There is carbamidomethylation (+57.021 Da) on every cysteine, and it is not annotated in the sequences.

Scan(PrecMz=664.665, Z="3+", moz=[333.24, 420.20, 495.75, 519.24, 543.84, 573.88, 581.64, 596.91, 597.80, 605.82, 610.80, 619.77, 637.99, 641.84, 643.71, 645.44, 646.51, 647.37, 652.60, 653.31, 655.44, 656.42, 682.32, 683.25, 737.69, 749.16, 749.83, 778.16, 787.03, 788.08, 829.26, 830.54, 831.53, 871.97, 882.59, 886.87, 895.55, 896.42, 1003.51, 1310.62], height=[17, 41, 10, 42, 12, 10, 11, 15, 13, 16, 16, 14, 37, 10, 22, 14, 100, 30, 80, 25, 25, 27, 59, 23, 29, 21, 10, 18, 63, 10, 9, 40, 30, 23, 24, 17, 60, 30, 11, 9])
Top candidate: DITLHPNPTSSFYVSTGR
Confidence in the match: 0.90
Could also be: nothing close
Chemical formula: C88H134N24O29
Matched intensity: 38%
Protein: MACPF domain-containing protein (KP509_30G052100, A0A8T2R2C8)
Observed mass: 1990.973 Da
Order not fixed by the main ion series: D1-I2, T3-T9, T16-R18
Assigned peaks: y3 (333.24); y4 (420.20); b9++ (495.75); y5 (519.24); y10-H2O++ (543.84); y6 (682.32); y6 13C (683.25); b13++ (737.69); b14++ (787.03); y7 (829.26); b15++ (830.54); b16-H2O++ (871.97); y16++ (882.59); y9 (1003.51); b12 (1310.62)

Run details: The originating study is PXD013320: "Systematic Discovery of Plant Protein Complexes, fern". The sample was taken from Ceratopteris richardii. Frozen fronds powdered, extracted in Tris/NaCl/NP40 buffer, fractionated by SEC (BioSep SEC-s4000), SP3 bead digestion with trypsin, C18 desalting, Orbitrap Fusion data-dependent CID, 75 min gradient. Proteins were subjected to digestion with trypsin. The spectra were recorded on Orbitrap Fusion. Expect fragment mass errors of up to 0.5 m/z.